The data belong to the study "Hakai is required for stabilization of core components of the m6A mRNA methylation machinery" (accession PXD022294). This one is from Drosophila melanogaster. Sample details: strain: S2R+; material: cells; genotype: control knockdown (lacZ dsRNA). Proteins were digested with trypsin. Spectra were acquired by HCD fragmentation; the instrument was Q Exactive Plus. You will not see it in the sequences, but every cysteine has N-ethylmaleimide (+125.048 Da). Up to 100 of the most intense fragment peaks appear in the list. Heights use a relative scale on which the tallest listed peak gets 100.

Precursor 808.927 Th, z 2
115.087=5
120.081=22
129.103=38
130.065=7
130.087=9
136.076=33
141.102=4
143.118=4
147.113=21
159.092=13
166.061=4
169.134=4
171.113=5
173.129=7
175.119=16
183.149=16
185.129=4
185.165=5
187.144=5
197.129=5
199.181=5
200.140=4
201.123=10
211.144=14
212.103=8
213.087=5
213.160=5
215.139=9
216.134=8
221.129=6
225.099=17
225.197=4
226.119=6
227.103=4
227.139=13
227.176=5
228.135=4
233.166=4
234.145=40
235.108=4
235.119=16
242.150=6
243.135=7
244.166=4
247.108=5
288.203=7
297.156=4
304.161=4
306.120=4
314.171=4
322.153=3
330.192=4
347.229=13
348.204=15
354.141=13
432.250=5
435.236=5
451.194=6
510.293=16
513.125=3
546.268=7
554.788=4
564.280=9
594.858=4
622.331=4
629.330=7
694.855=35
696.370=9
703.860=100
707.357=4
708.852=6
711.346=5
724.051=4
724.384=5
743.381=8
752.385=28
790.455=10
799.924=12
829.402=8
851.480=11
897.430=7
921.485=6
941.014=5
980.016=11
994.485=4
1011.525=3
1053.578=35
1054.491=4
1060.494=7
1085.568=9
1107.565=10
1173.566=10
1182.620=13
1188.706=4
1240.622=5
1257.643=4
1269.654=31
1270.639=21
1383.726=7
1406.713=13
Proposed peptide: LPHSEPFLWYISK - very strong, 99%
Matched intensity: 64%; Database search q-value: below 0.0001; Species: Drosophila melanogaster; Observed mass: 1615.839 Da; Order taken from the database: P6-L8
Matched peaks:
120.081 Imm-F
129.103 y1-18
130.087 y1-17
136.076 Imm-Y
147.113 y1
159.092 Imm-W
173.129 internal-IS-28
183.149 a2
201.123 internal-IS
211.144 b2
216.134 y2-18
225.099 internal-HS
227.103 internal-EP
234.145 y2
235.119 internal-PH
322.153 internal-PHS
330.192 b3-18
347.229 y3
348.204 b3
354.141 internal-HSE
435.236 b4
451.194 internal-PHSE
510.293 y4
546.268 b5-18
564.280 b5
694.855 y11-18^2
696.370 y5
703.860 y11^2
707.357 internal-PFLWY
743.381 y12-18^2
752.385 y12^2
799.924 precursor-18^2
921.485 b8
1053.578 y8
1107.565 b9
1182.620 y9
1269.654 y10
1406.713 y11